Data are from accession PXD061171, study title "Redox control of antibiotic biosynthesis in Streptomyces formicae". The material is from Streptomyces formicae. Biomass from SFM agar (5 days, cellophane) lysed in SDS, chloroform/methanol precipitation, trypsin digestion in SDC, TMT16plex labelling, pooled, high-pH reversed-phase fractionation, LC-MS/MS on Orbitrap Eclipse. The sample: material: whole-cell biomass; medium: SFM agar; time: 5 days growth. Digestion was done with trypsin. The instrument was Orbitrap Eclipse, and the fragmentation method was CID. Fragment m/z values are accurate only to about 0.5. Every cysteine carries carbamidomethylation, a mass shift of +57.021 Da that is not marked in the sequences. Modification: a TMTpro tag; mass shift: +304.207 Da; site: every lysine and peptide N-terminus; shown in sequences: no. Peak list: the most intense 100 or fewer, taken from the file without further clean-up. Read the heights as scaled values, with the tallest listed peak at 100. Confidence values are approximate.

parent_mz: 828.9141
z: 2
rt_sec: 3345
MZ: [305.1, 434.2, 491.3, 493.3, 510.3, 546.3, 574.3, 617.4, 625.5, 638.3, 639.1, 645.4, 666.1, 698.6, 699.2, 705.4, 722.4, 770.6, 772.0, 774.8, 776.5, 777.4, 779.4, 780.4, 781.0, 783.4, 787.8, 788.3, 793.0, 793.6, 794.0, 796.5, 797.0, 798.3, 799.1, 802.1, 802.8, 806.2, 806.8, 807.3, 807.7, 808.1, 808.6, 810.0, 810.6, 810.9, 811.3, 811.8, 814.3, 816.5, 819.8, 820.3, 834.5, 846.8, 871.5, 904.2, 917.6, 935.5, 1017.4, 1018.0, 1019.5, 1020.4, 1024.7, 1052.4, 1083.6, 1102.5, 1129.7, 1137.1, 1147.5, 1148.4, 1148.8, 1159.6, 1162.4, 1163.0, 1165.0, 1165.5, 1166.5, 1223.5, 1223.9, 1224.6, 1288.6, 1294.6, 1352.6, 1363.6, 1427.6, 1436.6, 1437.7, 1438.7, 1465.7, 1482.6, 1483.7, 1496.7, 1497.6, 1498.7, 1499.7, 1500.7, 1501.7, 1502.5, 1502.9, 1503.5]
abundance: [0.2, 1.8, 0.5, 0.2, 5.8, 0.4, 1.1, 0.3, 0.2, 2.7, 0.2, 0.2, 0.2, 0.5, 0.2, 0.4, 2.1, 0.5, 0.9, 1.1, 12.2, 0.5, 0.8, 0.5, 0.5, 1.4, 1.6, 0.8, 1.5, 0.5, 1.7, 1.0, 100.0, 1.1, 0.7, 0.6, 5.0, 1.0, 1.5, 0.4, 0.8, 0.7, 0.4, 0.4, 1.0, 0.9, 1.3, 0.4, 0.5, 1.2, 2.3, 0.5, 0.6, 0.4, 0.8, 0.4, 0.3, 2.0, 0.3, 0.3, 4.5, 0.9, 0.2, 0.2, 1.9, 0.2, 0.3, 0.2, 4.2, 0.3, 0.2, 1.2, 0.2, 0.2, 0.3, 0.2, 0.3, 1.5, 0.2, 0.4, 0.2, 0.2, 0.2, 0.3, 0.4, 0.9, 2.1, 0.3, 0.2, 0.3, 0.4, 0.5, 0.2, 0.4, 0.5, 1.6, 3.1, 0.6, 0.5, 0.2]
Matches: {"EGM(+15.99)PVTPDFTSR": 0.90}
Calculated monoisotopic mass: 1655.8150 Da | Intensity explained: 12% | Bond coverage: 3 of 11 | Source protein: Putative serine protease (KY5_1493, A0A291Q463) | Residues: 156-167 | Precursor neutral mass: 1655.814 Da | Order taken from the database: E1-M3, P4-T6, P7-D8, F9-R12
Assignments: 510.3 [y(4)], 638.3 [b(3)], 639.1 [b(3) M+1], 722.4 [y(6)], 819.8 [p-H2O++], 1019.5 [y(9)], 1020.4 [y(9) M+1], 1147.5 [b(8)], 1148.4 [b(8) M+1]